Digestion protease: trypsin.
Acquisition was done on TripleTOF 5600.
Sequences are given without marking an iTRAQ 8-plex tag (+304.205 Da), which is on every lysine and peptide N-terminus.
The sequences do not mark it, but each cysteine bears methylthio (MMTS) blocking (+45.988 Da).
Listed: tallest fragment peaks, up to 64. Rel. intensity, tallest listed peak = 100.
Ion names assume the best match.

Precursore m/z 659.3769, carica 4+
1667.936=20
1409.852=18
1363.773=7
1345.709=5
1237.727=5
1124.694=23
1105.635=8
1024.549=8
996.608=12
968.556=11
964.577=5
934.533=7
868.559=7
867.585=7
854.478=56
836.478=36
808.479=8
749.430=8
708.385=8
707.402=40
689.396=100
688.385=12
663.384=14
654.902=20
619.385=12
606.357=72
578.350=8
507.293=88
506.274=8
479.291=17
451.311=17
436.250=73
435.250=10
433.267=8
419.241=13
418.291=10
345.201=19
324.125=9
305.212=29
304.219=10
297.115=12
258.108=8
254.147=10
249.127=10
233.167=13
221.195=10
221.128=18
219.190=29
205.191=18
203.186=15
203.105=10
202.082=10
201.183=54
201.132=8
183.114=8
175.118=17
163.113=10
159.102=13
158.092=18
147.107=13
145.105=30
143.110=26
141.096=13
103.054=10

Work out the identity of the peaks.
175.118: y1 +R, 867.585: y4 +LFK, 996.608: y5 +E, 1124.694: y6 +Q, 619.385: y7 2+ +I, 654.902: y8 2+ +A, 1409.852: y9 +T, 1667.936: y12 +GNS, 436.250: b1 +M, 507.293: b2 +A, 606.357: b3 +V, 707.402: b4 +T, 854.478: b5 +F, 158.092: y1-NH3, 689.396: b4-H2O, 836.478: b5-H2O, 479.291: a2, 202.082: internal NS, 258.108: internal QE, 305.212: tag ion

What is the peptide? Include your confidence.
1. MAVTFIGNSTAIQELFKR: 0.99

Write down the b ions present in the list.
b1, b2, b3, b4 and b5.

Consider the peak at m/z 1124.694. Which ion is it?
m/z 1124.694 represents y6, namely the last 6 residues (QELFKR), charge 1+.

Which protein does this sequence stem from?
Tubulin beta chain (TUBB, P07437), residues 363 to 380.